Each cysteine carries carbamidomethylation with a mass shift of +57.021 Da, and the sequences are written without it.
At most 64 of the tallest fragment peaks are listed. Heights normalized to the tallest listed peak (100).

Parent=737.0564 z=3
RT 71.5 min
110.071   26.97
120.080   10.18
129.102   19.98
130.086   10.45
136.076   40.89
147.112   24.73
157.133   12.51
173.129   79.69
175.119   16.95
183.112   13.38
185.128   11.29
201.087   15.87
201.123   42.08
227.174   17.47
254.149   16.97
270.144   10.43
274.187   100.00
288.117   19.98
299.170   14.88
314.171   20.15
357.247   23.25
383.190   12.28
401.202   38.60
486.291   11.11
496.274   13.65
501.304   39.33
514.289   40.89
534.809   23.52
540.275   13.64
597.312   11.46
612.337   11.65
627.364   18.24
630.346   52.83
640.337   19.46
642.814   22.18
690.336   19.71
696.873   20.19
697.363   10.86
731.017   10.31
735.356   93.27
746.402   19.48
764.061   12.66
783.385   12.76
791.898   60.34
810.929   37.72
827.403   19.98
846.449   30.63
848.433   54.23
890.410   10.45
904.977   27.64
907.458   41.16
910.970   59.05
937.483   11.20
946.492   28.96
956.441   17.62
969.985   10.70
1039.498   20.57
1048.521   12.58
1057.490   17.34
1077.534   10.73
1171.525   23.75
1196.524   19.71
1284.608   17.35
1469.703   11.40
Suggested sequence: LSAELLLGQLNTEHTEADVR, 0.99
Molecular formula: C94H157N27O34
Precursor mass error: +4.0 ppm
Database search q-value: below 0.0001
From protein: TGF-beta-activated kinase 1 and MAP3K7-binding protein 1 (Tab1, Q8CF89)
Position in protein: 84-103
Precursor neutral mass: 2208.147 Da
Order not shown by the fragments: A3-E4, G8-Q9, E16-A17
Identified fragments: 175.119 is y1 +R, 274.187 is y2 +V, 690.336 is y6, 827.403 is y7 +H, 956.441 is y8 +E, 1057.490 is y9 +T, 1171.525 is y10 +N, 1284.608 is y11 +L, 642.814 is y11^2, 1469.703 is y13 +GQ, 735.356 is y13^2, 791.898 is y14^2 +L, 848.433 is y15^2 +L, 904.977 is y16^2 +L, 1048.521 is y19^2 +SAE, 201.123 is b2 +LS, 401.202 is b4 +AE, 514.289 is b5 +L, 627.364 is b6 +L, 810.929 is b15^2, 910.970 is b17^2 +EA, 1039.498 is y9-H2O, 783.385 is y14-NH3^2, 183.112 is b2-H2O, 254.149 is b3-H2O, 383.190 is b4-H2O, 496.274 is b5-H2O, 173.129 is a2, 486.291 is a5, 201.087 is internal-AE, 227.174 is internal-LL, 288.117 is internal-SAE, 299.170 is internal-LGQ, 314.171 is internal-AEL, 110.071 is immonium H

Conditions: Species sampled: Mus musculus. Proteolytic enzyme: trypsin. The instrument in this experiment was Orbitrap Exploris 480; ions were fragmented by HCD.